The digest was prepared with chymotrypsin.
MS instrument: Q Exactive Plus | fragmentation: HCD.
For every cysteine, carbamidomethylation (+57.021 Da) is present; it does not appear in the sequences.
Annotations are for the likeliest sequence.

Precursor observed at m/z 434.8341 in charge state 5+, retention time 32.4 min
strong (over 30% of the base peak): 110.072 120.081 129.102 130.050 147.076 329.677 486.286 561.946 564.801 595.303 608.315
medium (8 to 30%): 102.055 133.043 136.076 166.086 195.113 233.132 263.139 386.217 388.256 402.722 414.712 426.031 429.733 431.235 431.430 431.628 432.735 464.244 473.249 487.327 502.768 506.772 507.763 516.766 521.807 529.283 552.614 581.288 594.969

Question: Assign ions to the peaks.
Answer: 147.076: y(1); 388.256: y(3); 487.327: y(4); 329.677: b(5)²⁺; 386.217: b(6)²⁺; 429.733: b(7)²⁺; 473.249: b(8)²⁺; 516.766: b(9)²⁺; 581.288: b(10)²⁺; 561.946: b(14)³⁺; 594.969: b(15)³⁺; 130.050: y(1)-NH3; 432.735: y(7)-NH3²⁺; 120.081: b(2)-NH3²⁺; 464.244: b(8)-H2O²⁺; 507.763: b(9)-H2O²⁺; 431.235: p-H2O⁵⁺; 431.430: p-NH3⁵⁺; 102.055: imm(E); 110.072: imm(H); 431.628: p-NH3⁵⁺ 13C; 595.303: b(15)³⁺ 13C

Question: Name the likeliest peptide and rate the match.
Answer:
- VRMRDLSSSEKQEHVKLQ (prob. 0.99)

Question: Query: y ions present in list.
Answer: y1, y3 and y4.

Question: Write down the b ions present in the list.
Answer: b5, b6, b7, b8, b9, b10, b14 and b15.